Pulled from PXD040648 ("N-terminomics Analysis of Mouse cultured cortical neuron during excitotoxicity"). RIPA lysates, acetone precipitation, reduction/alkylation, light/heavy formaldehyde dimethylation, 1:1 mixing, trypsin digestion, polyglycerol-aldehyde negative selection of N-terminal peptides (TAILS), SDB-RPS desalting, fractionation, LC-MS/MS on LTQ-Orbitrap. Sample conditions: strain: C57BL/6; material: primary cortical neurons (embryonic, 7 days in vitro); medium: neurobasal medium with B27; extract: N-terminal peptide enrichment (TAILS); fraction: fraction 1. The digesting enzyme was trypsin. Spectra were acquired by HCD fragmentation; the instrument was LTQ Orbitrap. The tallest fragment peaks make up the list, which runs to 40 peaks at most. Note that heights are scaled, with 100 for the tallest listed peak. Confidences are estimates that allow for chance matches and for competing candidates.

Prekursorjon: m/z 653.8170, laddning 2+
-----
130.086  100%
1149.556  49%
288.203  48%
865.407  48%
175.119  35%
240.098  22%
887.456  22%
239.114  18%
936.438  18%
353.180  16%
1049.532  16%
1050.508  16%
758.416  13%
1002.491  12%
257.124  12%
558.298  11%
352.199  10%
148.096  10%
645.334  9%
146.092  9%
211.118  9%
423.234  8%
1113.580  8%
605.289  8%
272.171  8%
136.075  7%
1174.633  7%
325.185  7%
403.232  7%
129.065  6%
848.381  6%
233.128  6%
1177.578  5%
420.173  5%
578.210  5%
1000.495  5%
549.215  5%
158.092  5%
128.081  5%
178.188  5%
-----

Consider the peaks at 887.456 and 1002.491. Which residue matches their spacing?
With a residue mass of 115.027, aspartate (D) matches the gap of 115.035.

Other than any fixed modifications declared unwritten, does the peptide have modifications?
Yes, it has dimethylation on the N-terminus.

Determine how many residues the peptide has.
A total of 11 residues.

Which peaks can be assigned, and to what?
175.119 y1 +R | 558.298 y5 | 645.334 y6 +S | 758.416 y7 +L | 887.456 y8 +E | 1002.491 y9 +D | 1149.556 y10 +F | 420.173 b3 +(+28.03)-EFD | 549.215 b4 +E | 158.092 y1-NH3 | 130.086 a1

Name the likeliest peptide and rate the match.
(+28.03)-EFDELSPSAQR 0.90

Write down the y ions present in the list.
y1, y5, y6, y7, y8, y9 and y10.

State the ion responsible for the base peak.
The ion a1 gives the peak at m/z 130.086; it corresponds to the first residue (E), charge 1+, minus CO.

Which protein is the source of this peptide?
Sarcoplasmic/endoplasmic reticulum calcium ATPase 2 (Atp2a2, O55143), residues 656 to 666.

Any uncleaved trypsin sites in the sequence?
No, none.